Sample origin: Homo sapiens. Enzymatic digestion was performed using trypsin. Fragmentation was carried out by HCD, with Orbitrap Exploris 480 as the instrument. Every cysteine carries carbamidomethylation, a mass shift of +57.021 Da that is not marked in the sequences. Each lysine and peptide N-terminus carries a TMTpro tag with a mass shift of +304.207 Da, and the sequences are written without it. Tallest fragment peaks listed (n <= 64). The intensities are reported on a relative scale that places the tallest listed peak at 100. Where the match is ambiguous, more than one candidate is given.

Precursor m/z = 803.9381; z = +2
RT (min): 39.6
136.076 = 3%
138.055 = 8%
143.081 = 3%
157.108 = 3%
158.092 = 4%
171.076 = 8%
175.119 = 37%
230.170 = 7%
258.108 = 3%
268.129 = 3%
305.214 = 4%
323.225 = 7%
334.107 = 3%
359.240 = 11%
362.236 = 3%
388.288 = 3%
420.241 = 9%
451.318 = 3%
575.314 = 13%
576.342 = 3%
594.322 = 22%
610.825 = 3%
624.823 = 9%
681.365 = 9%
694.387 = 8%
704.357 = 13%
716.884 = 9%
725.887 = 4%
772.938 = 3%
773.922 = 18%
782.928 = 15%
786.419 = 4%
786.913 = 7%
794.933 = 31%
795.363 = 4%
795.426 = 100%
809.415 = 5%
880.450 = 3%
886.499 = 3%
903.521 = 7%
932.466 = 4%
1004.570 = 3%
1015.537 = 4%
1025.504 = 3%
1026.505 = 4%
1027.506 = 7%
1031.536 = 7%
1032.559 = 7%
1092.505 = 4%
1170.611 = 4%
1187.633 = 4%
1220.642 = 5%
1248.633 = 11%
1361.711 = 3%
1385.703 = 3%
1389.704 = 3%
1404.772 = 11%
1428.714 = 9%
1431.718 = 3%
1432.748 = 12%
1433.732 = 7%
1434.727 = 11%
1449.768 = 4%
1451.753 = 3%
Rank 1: DRVVEESELAR
Match confidence: confident, 99%
Precursor error: -1.9 ppm
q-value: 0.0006
Protein: Complement component C9 (C9, P02748)
Taxon: Homo sapiens
Neutral mass: 1605.862 Da
Order not shown by the fragments: V4-E5, S7-E8
Assigned peaks:
* 795.426 = precursor-17^2
* 175.119 = y1
* 794.933 = precursor-18^2
* 594.322 = y10^2
* 704.357 = y6
* 575.314 = y5
* 1432.748 = b10
* 359.240 = y3
* 1248.633 = b8
* 1404.772 = a10
* 420.241 = b1
* 716.884 = b10^2
* 624.823 = b8^2
* 681.365 = b9^2
* 1032.559 = b6
* 903.521 = b5
* 1031.536 = y9
* 1220.642 = a8
* 1187.633 = y10
* 1170.611 = y10-17
* 305.214 = whole tag
* 932.466 = y8
* 1015.537 = b6-17
* 158.092 = y1-17
* 576.342 = b2
* 1004.570 = a6
* 1361.711 = b9
* 886.499 = b5-17
* 157.108 = y1-18